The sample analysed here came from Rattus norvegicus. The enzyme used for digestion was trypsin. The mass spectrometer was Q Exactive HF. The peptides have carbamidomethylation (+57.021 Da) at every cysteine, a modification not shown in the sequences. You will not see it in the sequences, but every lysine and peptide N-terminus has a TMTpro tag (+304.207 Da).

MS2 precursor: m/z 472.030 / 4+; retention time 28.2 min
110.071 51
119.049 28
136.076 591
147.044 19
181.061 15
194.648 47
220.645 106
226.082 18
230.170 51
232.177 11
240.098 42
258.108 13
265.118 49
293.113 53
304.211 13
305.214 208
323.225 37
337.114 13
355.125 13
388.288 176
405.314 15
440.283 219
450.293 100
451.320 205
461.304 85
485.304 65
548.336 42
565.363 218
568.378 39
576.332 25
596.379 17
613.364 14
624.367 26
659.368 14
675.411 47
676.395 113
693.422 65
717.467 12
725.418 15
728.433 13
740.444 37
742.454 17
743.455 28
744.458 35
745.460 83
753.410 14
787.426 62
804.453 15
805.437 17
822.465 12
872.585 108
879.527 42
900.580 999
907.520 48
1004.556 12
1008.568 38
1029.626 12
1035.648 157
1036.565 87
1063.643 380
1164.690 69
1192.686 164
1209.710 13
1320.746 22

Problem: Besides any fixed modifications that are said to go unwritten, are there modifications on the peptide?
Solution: Nope.

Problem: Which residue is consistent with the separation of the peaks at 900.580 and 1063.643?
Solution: With a residue mass of 163.063, tyrosine (Y) matches the gap of 163.063.

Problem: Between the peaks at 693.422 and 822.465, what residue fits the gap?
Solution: With a residue mass of 129.043, glutamate (E) matches the gap of 129.043.

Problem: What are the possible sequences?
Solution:
1. YKYEQNK	very high

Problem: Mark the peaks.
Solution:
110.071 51 ?
119.049 28 ?
136.076 591 imm. Y
147.044 19 ?
181.061 15 ?
194.648 47 ?
220.645 106 ?
226.082 18 ?
230.170 51 ?
232.177 11 ?
240.098 42 int EQ-H2O
258.108 13 int EQ
265.118 49 int YE-CO
293.113 53 int YE
304.211 13 ?
305.214 208 whole tag
323.225 37 ?
337.114 13 ?
355.125 13 ?
388.288 176 ?
405.314 15 ?
440.283 219 a1
450.293 100 ?
451.320 205 y1
461.304 85 ?
485.304 65 ?
548.336 42 y2-NH3
565.363 218 y2
568.378 39 ?
576.332 25 ?
596.379 17 ?
613.364 14 ?
624.367 26 ?
659.368 14 ?
675.411 47 y3-H2O
676.395 113 y3-NH3
693.422 65 y3
717.467 12 ?
725.418 15 int KYE
728.433 13 ?
740.444 37 ?
742.454 17 ?
743.455 28 ?
744.458 35 ?
745.460 83 ?
753.410 14 ?
787.426 62 ?
804.453 15 y4-H2O
805.437 17 y4-NH3
822.465 12 y4
872.585 108 a2
879.527 42 ?
900.580 999 b2
907.520 48 ?
1004.556 12 ?
1008.568 38 ?
1029.626 12 ?
1035.648 157 a3
1036.565 87 ?
1063.643 380 b3
1164.690 69 a4
1192.686 164 b4
1209.710 13 ?
1320.746 22 b5

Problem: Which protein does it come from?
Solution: Guanine nucleotide-binding protein subunit alpha-11 (Gna11, Q9JID2), residues 101 to 107.